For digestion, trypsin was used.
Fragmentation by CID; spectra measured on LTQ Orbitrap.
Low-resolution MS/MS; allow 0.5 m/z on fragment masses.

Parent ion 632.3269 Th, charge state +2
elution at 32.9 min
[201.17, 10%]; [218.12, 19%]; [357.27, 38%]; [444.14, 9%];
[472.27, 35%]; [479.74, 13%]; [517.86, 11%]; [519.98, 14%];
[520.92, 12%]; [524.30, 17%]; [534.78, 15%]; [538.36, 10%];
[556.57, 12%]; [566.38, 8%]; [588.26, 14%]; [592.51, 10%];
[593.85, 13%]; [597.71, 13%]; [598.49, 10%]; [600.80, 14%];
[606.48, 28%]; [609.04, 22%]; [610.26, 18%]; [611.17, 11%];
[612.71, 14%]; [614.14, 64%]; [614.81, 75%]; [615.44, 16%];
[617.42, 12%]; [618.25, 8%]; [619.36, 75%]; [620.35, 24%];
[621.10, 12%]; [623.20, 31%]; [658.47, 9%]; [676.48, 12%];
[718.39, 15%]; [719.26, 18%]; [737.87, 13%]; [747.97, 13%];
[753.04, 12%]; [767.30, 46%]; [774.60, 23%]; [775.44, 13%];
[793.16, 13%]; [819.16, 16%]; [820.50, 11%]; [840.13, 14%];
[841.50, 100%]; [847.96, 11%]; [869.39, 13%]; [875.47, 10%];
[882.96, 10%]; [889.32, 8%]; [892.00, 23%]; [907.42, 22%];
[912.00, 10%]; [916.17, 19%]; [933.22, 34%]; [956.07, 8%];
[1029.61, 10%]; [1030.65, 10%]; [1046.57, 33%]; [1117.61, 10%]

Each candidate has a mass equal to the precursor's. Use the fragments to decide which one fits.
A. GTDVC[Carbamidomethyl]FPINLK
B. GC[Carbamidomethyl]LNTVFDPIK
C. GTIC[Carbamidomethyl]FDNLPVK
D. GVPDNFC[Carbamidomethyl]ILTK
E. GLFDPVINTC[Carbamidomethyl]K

Option: B; peptide: GC[Carbamidomethyl]LNTVFDPIK. b and y ions matched in the spectrum: 1 for A, 10 for B, 1 for C, 1 for D and 1 for E.

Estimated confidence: firm
Annotated peaks: 218.12: b2, 357.27: y3, 472.27: y4, 619.36: y5, 620.35: y5 M+1, 623.20: precursor-H2O++, 718.39: y6, 889.32: b8-H2O, 907.42: b8, 1046.57: y9, 1117.61: b10